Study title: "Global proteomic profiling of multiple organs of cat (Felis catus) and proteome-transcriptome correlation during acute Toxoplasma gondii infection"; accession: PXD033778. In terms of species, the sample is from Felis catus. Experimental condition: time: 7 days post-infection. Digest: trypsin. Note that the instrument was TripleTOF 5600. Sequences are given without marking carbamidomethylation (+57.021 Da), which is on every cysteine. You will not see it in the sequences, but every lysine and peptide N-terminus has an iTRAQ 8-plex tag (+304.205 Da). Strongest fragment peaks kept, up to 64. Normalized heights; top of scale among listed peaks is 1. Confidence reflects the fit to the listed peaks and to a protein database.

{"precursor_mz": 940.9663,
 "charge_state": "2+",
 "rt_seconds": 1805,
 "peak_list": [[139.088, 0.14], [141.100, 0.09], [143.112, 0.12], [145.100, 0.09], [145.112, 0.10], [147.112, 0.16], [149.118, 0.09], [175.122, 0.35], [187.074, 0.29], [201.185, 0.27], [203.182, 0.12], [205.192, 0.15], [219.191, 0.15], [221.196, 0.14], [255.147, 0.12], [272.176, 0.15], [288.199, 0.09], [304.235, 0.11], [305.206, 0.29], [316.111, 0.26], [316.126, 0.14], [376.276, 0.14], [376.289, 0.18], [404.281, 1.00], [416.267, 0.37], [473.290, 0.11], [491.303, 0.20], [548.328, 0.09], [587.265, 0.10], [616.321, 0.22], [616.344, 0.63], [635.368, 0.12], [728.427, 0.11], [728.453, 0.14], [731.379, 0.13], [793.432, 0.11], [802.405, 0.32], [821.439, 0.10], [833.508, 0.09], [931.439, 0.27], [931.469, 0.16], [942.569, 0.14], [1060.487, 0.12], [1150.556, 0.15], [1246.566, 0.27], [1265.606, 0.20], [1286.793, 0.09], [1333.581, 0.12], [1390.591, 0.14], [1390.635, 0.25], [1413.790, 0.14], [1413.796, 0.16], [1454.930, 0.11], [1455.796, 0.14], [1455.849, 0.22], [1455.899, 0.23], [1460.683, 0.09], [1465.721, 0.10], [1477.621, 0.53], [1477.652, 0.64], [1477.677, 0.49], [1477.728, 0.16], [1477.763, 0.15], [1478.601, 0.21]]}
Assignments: 175.122 (y(1)+ +R); 416.267 (y(4)+ +AVA); 616.344 (y(6)+ +AE); 731.379 (y(7)+ +D); 802.405 (y(8)+ +A); 931.439 (y(9)+ +E); 1060.487 (y(10)+ +E); 1246.566 (y(11)+ +W); 1333.581 (y(12)+ +S); 1390.635 (y(13)+ +G); 1477.652 (y(14)+ +S); 404.281 (b(1)+ +V); 548.328 (b(3)+ +SG); 635.368 (b(4)+ +S); 821.439 (b(5)+ +W); 1150.556 (b(8)+ +EEA); 1265.606 (b(9)+ +D); 376.289 (a(1)+); 316.111 (int EAD)
Best match: VSGSWEEADAEAVAR [0.99]
Elemental formula: C73[13C]7H125N22[15N]O29 | Matched intensity: 43% | Cleavages seen: 11 of 14 | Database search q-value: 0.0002 | Protein: Latent transforming growth factor beta binding protein 4 (LTBP4, A0ABI8AM63) | Location: 239-253 | Protein's organism: Felis catus | Measured neutral mass: 1879.918 Da | Residues whose order the peaks leave open: A10-E11, A12-A14